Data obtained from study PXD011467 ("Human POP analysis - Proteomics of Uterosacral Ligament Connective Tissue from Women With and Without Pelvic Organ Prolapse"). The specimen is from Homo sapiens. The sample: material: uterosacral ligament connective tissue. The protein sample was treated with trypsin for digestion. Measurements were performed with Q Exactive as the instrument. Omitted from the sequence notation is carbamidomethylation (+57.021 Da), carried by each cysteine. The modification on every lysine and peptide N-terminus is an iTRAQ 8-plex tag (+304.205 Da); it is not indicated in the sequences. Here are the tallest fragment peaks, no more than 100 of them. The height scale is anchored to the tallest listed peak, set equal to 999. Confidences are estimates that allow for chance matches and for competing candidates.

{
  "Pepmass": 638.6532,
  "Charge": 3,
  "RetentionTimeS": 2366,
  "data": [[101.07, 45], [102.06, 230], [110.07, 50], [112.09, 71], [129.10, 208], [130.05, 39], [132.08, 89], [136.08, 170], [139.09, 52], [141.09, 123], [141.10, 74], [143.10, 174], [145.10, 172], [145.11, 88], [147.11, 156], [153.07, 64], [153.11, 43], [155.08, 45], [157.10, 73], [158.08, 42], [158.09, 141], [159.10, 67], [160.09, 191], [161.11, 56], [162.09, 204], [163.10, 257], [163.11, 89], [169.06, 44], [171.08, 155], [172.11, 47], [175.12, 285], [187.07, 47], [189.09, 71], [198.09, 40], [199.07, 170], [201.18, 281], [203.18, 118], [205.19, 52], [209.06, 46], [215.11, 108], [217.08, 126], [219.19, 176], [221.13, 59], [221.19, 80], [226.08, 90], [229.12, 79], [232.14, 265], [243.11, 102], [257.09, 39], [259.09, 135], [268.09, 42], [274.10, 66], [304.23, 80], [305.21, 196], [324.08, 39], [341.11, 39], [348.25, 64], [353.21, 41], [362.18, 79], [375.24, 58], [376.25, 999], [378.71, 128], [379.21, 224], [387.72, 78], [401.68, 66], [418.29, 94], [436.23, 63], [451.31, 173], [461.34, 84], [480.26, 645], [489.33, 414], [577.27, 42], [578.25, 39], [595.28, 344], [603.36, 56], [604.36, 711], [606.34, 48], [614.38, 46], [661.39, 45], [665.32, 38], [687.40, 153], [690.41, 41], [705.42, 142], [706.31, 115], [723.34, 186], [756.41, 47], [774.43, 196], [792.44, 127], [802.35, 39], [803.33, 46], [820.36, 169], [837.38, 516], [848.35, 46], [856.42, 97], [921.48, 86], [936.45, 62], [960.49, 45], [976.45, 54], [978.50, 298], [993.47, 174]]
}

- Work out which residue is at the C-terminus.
  R, arginine.

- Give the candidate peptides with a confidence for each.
  ALDTSEGVNQDTFGR
Certainty: 0.99

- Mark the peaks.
  imm(Q) 101.07 | imm(E) 102.06 | imm(R-NH3) 112.09 | int GV-CO 129.10 | int GV 157.10 | y1-NH3 158.09 | int EG-H2O 169.06 | int TS-H2O 171.08 | y1 175.12 | int EG 187.07 | int TS 189.09 | int DT-H2O 199.07 | y2-NH3 215.11 | int DT 217.08 | int LD 229.12 | y2 232.14 | int NQ 243.11 | int SEG 274.10 | a1 348.25 | y3-NH3 362.18 | b1 376.25 | y3 379.21 | a2 461.34 | y4 480.26 | b2 489.33 | y5-H2O 577.27 | y5-NH3 578.25 | y5 595.28 | b3 604.36 | b4-H2O 687.40 | y6-NH3 706.31 | y6 723.34 | b5-H2O 774.43 | b5 792.44 | y7-NH3 820.36 | y7 837.38 | b6 921.48 | y8 936.45 | b7-H2O 960.49 | y9-NH3 976.45 | b7 978.50 | y9 993.47